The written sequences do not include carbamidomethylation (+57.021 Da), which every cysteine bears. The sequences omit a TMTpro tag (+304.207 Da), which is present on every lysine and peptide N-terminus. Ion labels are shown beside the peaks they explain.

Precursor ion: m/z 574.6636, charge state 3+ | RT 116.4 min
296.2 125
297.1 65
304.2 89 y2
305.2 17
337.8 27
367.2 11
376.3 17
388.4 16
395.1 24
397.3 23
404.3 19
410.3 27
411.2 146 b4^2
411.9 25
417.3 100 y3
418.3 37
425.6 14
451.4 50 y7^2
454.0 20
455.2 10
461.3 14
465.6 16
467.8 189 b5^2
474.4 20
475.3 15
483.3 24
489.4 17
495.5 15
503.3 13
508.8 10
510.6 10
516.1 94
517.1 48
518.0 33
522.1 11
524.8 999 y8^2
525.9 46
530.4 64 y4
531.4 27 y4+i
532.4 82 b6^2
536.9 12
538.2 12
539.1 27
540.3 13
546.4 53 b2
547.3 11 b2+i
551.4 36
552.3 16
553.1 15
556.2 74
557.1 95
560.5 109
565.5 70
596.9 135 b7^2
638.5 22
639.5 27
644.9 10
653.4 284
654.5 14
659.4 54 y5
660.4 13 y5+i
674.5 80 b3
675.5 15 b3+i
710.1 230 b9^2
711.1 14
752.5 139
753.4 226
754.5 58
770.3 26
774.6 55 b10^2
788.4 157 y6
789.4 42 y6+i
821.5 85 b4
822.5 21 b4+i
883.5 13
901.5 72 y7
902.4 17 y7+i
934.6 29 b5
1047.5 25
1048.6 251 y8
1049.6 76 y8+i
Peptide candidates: {"LQQFIEELLER": 0.99}
PTMs: only the fixed ones; Elemental formula: C72[13C]7H129N17[15N]2O23; Share of listed intensity explained: 59%; Protein match: F-box only protein 41 (FBXO41, Q8TF61); Location: 325-335; Organism: Homo sapiens; Order not fixed by the main ion series: L1-Q2

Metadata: Organism of origin: Homo sapiens. Sample details: material: retina (macular punch inferior to fovea); mixed in multiplex: post-mortem interval 12 h and 18 h, 7 donors; fraction: high pH fraction 32% acetonitrile. Digestion of the proteins employed trypsin. Measured on Orbitrap Eclipse (CID). Expect fragment mass errors of up to 0.5 m/z.